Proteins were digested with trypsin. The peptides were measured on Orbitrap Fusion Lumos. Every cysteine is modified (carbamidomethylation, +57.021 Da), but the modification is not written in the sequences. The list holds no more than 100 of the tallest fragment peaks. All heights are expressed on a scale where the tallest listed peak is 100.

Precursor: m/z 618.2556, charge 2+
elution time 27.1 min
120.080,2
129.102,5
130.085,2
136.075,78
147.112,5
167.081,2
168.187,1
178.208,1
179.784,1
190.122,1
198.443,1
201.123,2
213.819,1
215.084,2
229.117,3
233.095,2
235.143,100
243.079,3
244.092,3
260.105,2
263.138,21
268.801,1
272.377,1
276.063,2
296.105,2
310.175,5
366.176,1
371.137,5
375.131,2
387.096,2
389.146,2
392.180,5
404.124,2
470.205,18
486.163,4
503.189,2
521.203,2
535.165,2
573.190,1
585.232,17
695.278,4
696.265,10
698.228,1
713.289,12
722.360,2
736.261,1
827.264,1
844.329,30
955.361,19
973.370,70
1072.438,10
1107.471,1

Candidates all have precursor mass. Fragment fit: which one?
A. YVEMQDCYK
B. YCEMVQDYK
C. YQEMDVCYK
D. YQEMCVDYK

A, that is, YVEMQDCYK.

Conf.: 0.99
Fragment annotation: 129.10 y1-H2O | 130.09 y1-NH3 | 136.08 immonium Y | 147.11 y1 | 201.12 int. VE-CO | 229.12 int. VE | 235.14 a2 | 244.09 int. QD | 260.11 int. MQ | 263.14 b2 | 276.06 int. DC | 310.18 y2 | 371.14 int. EMQ-H2O | 375.13 int. MQD | 389.15 int. EMQ | 392.18 b3 | 404.12 int. QDC | 470.21 y3 | 535.17 int. MQDC | 585.23 y4 | 695.28 y5-H2O | 696.27 y5-NH3 | 713.29 y5 | 844.33 y6 | 955.36 y7-H2O | 973.37 y7 | 1072.44 y8